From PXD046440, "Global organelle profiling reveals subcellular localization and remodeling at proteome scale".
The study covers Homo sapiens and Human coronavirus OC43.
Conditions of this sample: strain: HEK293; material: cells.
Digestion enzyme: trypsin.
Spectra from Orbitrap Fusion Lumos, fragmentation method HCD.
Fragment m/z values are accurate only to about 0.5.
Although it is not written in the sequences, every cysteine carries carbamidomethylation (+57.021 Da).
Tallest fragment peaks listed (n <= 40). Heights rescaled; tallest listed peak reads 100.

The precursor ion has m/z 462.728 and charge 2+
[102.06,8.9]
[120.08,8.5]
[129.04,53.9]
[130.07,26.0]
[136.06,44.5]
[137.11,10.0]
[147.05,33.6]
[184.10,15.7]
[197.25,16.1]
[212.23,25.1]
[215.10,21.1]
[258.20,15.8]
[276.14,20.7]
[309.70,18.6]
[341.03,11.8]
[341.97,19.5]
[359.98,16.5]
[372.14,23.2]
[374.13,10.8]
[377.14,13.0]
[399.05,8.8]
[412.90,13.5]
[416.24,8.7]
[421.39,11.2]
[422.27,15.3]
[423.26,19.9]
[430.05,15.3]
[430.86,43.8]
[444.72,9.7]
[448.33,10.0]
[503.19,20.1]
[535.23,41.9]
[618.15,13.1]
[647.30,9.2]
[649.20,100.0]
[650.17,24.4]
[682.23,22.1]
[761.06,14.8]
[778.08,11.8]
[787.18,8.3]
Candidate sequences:
* M[Oxidation]KPEFEK (very high, 98%)
PTMs: oxidation on M1 | Molecular formula: C41H65N9O13S | Intensity explained: 37% | From protein: Protein disulfide-isomerase A5 (PDIA5, Q14554) | Residues whose order the peaks leave open: M1-K2, P3-E4, F5-E6
What each peak is:
649.20 y5
129.04 y1-H2O
535.23 y4-NH3
147.05 y1
650.17 y5 13C
276.14 y2 or b2
423.26 y3
258.20 b2-H2O or y2-H2O